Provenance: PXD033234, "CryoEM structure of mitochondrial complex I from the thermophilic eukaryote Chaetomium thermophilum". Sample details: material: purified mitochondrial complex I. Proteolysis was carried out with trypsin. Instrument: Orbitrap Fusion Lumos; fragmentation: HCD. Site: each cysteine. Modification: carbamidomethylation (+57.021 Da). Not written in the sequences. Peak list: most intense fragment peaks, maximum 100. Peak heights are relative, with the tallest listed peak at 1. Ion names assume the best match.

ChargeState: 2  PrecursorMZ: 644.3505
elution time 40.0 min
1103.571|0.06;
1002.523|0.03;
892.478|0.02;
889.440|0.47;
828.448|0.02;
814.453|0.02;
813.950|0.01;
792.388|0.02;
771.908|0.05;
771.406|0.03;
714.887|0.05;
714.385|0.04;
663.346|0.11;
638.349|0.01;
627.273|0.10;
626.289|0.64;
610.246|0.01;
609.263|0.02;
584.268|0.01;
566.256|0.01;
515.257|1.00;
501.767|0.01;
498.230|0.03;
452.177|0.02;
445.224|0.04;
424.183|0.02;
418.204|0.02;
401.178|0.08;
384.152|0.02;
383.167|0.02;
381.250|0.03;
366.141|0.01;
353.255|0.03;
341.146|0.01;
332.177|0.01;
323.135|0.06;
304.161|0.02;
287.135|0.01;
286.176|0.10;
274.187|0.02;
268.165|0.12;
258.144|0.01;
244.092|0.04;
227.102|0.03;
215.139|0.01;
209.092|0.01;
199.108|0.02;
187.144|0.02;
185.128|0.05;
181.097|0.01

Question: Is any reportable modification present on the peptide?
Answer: Negative.

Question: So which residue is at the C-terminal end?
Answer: Arginine, i.e. R.

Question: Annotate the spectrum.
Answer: b2 at 185.13, b3-H2O at 268.17, y2 at 274.19, b3 at 286.18, y5^2+ at 332.18, b4-H2O at 381.25, y7^2+ at 445.22, y8^2+ at 501.77, y5 at 663.35, y6 at 792.39, y7 at 889.44, y8 at 1002.52, y9 at 1103.57

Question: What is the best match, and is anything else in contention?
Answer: ALTLPEPYEVR
Reliability: very strong